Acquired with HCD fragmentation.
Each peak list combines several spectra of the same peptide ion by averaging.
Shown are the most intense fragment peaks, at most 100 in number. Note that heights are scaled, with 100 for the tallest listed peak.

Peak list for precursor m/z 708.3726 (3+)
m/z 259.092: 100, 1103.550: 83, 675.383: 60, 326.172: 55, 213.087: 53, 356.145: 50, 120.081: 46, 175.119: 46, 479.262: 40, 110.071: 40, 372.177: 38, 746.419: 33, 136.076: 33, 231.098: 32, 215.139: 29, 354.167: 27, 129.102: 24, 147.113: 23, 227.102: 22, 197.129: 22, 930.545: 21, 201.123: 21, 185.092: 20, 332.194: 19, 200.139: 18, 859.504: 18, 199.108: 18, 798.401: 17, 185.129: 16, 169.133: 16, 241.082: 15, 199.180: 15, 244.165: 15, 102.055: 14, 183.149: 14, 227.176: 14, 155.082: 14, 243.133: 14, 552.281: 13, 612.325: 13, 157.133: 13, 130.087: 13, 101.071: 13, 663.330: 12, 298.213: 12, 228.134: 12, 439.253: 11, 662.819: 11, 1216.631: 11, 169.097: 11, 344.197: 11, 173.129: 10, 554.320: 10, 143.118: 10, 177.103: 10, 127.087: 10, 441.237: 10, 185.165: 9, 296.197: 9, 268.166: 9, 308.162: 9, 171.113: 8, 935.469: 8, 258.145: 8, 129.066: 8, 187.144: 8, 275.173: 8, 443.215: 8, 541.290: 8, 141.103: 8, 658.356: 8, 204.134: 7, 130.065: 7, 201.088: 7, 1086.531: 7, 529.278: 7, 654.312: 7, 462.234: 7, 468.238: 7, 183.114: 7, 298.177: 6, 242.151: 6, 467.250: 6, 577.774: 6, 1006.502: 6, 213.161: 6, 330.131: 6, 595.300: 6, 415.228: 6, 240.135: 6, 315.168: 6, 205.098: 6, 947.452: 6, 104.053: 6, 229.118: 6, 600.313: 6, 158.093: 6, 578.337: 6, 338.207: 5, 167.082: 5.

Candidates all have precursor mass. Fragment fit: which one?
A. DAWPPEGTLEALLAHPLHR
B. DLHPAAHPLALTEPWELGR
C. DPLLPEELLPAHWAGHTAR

Selected: C, DPLLPEELLPAHWAGHTAR. Matches (b and y ions) = 1 for A, 2 for B and 13 for C.

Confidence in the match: confident
Peak annotations: y1 = 175.12, y5 = 541.29, y6 = 612.33, y7 = 798.40, y8 = 935.47, y8++ = 468.24, y9 = 1006.50, y10 = 1103.55, y10++ = 552.28, y11 = 1216.63, b2 = 213.09, b3 = 326.17, b4 = 439.25, y1-NH3 = 158.09, y6-NH3 = 595.30, y10-NH3 = 1086.53, y11-NH3++ = 600.31, b3-H2O = 308.16, a2 = 185.09, a3 = 298.18, int. EEL-H2O = 354.17, int. PEE = 356.15, int. EEL = 372.18, Imm-E = 102.06, Imm-H = 110.07